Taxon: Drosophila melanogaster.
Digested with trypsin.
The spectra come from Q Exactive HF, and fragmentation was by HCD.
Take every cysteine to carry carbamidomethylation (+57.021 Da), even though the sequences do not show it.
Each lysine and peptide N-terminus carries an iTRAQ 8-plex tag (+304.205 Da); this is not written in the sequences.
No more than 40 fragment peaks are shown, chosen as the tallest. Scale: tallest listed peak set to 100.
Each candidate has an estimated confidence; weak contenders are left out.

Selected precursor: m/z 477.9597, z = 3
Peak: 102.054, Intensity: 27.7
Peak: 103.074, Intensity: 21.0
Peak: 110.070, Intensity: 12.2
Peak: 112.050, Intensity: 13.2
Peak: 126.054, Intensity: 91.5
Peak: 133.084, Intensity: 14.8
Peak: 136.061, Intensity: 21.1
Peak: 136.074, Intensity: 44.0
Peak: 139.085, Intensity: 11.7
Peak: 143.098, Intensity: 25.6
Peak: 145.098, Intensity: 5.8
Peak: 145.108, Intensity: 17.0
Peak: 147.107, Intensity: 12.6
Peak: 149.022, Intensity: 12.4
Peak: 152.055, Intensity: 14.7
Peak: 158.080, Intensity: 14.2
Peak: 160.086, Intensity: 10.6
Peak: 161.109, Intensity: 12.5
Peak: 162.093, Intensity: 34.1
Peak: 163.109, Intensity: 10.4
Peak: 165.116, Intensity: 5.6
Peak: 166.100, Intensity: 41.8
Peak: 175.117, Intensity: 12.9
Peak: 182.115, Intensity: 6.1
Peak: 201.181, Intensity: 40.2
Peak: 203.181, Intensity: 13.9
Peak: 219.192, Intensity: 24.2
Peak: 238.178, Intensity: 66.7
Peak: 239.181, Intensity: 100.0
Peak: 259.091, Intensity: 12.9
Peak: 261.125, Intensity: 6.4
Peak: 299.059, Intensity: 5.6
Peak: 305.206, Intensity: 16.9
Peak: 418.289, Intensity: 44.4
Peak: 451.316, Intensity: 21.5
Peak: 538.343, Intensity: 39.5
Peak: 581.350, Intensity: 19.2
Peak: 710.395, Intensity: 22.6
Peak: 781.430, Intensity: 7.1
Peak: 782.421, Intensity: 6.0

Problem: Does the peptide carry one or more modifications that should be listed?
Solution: No modifications to list.

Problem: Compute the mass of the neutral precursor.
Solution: Using (m/z − 1.00728) × 3, the mass is 1430.857 Da.

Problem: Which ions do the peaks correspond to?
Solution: y1 +K = 451.316, y2 +S = 538.343, b1 +L = 418.289, b2 +Y = 581.350, b3 +E = 710.395, b4 +A = 781.430, E immonium = 102.054, Y immonium = 136.074

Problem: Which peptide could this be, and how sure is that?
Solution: LYEAISK, probability 99%

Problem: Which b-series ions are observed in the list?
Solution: b1, b2, b3 and b4.

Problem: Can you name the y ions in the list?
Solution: y1 and y2.